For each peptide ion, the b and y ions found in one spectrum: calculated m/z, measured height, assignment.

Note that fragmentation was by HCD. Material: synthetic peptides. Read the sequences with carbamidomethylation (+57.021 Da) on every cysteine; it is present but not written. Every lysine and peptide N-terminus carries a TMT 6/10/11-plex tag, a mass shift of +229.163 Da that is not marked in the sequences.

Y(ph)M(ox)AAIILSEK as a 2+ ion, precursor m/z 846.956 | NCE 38
[
376.276 ... 999 <y1>
473.200 ... 539 <b1>
505.318 ... 400 <y2>
592.350 ... 819 <y3>
620.235 ... 130 <b2>
691.272 ... 180 <b3>
705.434 ... 689 <y4>
762.310 ... 240 <b4>
818.518 ... 569 <y5>
875.394 ... 210 <b5>
931.603 ... 250 <y6>
988.478 ... 180 <b6>
1002.640 ... 220 <y7>
1073.677 ... 170 <y8>
1101.562 ... 70 <b7>
]

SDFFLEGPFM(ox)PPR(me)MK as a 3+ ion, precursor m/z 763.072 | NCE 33
[
317.202 ... 220 <b1>
376.276 ... 230 <y1>
432.229 ... 999 <b2>
436.273 ... 140 <y5^2>
507.316 ... 50 <y2>
579.298 ... 300 <b3>
631.851 ... 170 <y8^2>
660.362 ... 619 <y9^2>
724.883 ... 170 <y10^2>
726.366 ... 599 <b4>
781.425 ... 160 <y11^2>
839.450 ... 440 <b5>
854.959 ... 80 <y12^2>
871.539 ... 110 <y5>
928.494 ... 260 <y13^2>
956.470 ... 100 <b14^2>
968.493 ... 889 <b6>
1025.514 ... 679 <b7>
1269.635 ... 230 <b9>
1319.717 ... 90 <y9>
]

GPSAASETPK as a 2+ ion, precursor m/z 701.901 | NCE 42
[
287.192 ... 360 <b1>
376.276 ... 260 <y1>
384.244 ... 30 <b2>
471.276 ... 170 <b3>
473.328 ... 999 <y2>
542.314 ... 290 <b4>
574.376 ... 230 <y3>
613.351 ... 230 <b5>
700.383 ... 150 <b6>
703.419 ... 60 <y4>
790.451 ... 120 <y5>
829.425 ... 350 <b7>
861.488 ... 110 <y6>
930.473 ... 210 <b8>
932.525 ... 50 <y7>
1019.557 ... 30 <y8>
1116.610 ... 50 <y9>
]